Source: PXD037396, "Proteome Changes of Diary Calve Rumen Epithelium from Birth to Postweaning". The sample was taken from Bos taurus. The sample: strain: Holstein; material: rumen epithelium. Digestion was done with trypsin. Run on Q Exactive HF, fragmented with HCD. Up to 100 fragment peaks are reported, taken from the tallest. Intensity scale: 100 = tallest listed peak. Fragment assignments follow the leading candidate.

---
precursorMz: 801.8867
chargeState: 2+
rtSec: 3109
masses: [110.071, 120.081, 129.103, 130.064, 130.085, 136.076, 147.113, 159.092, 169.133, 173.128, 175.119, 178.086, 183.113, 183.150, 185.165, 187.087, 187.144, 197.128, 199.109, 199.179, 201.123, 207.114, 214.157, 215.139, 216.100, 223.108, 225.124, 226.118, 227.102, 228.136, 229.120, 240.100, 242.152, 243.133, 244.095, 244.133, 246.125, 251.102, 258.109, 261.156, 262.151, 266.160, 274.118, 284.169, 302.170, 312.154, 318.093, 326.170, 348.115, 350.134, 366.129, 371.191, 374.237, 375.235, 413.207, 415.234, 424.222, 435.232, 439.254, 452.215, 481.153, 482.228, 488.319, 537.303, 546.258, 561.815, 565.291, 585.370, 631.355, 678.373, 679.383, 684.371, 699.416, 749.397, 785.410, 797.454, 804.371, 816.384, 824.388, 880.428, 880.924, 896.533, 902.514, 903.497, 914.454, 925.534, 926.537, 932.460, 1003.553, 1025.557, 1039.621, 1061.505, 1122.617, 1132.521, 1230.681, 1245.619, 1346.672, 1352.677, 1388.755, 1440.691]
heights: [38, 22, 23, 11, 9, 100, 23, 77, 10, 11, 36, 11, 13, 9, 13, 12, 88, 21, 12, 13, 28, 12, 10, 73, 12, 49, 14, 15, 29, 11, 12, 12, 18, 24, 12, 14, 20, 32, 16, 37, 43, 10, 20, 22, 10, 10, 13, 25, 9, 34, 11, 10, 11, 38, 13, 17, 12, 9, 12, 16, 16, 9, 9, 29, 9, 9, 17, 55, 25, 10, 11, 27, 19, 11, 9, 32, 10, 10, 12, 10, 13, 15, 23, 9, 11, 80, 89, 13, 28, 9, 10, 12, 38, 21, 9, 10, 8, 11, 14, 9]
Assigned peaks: 147.113: y1 +K | 261.156: y2 +N | 374.237: y3 +L | 537.303: y4 +Y | 684.371: y5 +F | 797.454: y6 +L | 896.533: y7 +V | 1025.557: y8 +E | 1122.617: y9 +P | 561.815: y9^2+ | 1352.677: y11 +DD | 251.102: b2 +YS | 366.129: b3 +D | 481.153: b4 +D | 129.103: y1-H2O | 130.085: y1-NH3 | 244.133: y2-NH3 | 348.115: b3-H2O | 223.108: a2 | 318.093: SDD internal | 326.170: PEV internal | 424.222: LFY internal | 439.254: PEVL internal | 120.081: imm. F | 136.076: imm. Y
Rank 1: YSDDPEVLFYLNK
ID confidence: 99%
PTMs: none; Theoretical neutral mass: 1601.7613 Da; Explained intensity: 28%; Bonds covered: 11 of 12; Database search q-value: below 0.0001; Protein: Collagen alpha-5(VI) chain (COL6A5, A0A3Q1LXW3); Protein's organism: Bos taurus; Precursor neutral mass: 1601.759 Da; Order taken from the database: Y1-S2